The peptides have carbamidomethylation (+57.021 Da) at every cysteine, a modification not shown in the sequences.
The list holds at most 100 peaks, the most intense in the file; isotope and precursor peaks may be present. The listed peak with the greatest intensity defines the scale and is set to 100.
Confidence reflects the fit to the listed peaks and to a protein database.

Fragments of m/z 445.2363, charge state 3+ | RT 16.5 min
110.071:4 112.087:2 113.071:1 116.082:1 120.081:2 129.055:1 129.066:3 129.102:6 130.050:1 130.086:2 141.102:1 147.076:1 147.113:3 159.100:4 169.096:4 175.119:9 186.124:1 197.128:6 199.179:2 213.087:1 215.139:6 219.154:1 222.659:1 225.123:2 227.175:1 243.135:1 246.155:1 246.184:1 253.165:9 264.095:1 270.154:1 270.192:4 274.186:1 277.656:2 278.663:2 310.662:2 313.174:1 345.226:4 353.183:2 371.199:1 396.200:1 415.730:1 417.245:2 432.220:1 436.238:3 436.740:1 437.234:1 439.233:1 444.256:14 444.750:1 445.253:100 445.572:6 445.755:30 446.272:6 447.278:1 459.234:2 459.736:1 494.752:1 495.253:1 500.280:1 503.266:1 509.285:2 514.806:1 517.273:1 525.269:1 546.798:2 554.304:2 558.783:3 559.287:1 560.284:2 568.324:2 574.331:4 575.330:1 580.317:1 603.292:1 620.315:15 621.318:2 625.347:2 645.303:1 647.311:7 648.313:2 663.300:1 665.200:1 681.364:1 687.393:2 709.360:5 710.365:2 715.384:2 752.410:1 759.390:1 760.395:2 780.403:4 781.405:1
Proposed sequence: [-17.0265]-QRQLAEAHAQAK (very strong)
Calculated monoisotopic mass: 1332.6898 Da; Share of listed intensity explained: 16%; Backbone bonds with an ion: 9 of 11
Ions assigned:
110.071	immonium H
112.087	immonium R-NH3
129.102	y1-H2O
130.086	y1-NH3
147.113	y1
277.656	y5^2
313.174	y6^2
396.200	b3
417.245	y4
439.233	p-H2O^3
459.234	b8^2
459.736	b8^2 iso1
494.752	b9^2
495.253	b9^2 iso1
509.285	b4
525.269	y10-NH3^2
554.304	y5
558.783	b10^2
559.287	b10^2 iso1
580.317	b5
625.347	y6
681.364	a6
709.360	b6
710.365	b6 iso1
752.410	a7
780.403	b7
781.405	b7 iso1

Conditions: Species listed for the study: Homo sapiens and Mus musculus. Conditions of this sample: strain: C57BL/6; material: cerebellum; genotype: Sacs knockout; extract: whole tissue lysate (8 M urea); method: Orbitrap Exploris 480. The digesting enzyme was trypsin. Tandem mass spectra were obtained by HCD.